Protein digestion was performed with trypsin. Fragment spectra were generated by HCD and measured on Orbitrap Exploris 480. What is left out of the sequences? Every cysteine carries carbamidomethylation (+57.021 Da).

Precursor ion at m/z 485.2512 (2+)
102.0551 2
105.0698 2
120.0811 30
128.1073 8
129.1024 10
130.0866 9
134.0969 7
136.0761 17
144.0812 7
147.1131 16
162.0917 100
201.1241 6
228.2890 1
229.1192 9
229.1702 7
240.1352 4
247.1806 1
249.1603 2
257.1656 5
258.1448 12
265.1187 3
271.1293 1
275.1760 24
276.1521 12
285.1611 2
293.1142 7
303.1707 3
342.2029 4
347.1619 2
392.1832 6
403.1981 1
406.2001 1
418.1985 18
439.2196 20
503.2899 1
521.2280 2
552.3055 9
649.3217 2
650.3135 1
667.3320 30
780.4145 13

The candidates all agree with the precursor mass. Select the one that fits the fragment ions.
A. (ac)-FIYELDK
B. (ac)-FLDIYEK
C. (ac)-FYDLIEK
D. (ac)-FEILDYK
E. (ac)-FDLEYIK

Answer B: (ac)-FLDIYEK. Matched b and y ions: 4 for A, 7 for B, 3 for C, 2 for D and 4 for E.

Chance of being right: 85%
Marked peaks: 162.0917 a1; 120.0811 immonium F; 667.3320 y5; 275.1760 a2; 439.2196 y3; 418.1985 b3; 136.0761 immonium Y; 147.1131 y1; 780.4145 y6; 258.1448 y2-H2O; 129.1024 y1-H2O; 552.3055 y4; 130.0866 y1-NH3; 229.1192 int(LD); 293.1142 int(YE); 201.1241 int(LD-CO); 392.1832 int(DIY); 342.2029 int(LDI); 303.1707 b2; 265.1187 int(YE-CO); 521.2280 int(DIYE); 102.0551 immonium E; 285.1611 b2-H2O; 649.3217 y5-H2O; 406.2001 int(IYE)